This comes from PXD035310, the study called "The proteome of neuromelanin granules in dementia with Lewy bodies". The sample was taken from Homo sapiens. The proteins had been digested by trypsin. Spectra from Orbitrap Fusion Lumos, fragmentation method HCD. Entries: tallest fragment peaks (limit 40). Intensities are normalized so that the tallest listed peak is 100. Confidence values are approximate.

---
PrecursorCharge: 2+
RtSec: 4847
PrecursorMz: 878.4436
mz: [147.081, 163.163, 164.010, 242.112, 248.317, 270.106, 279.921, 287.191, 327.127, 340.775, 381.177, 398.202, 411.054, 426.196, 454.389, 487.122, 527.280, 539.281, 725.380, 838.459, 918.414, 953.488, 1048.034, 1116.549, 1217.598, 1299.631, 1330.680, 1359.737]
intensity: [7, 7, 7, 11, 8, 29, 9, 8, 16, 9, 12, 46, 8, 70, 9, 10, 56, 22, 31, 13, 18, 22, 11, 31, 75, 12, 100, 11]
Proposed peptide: [+57.0215]-DPGVITYDLPTPPGEK
Chance of being right: 65%
Alternatives: D[+57.0215]PGVITYDLPTPPGEK (prob. 5%)
Too few site-determining ions to place the modification firmly.
Neutral mass: 1754.873 Da
Fragment annotation, taking the likeliest candidate: 242.112 (a2), 270.106 (b2), 327.127 (b3), 381.177 (internal PPGE), 398.202 (a4), 426.196 (b4), 527.280 (y5), 539.281 (b5), 725.380 (y7), 838.459 (y8), 918.414 (b8), 953.488 (y9), 1116.549 (y10), 1217.598 (y11), 1330.680 (y12)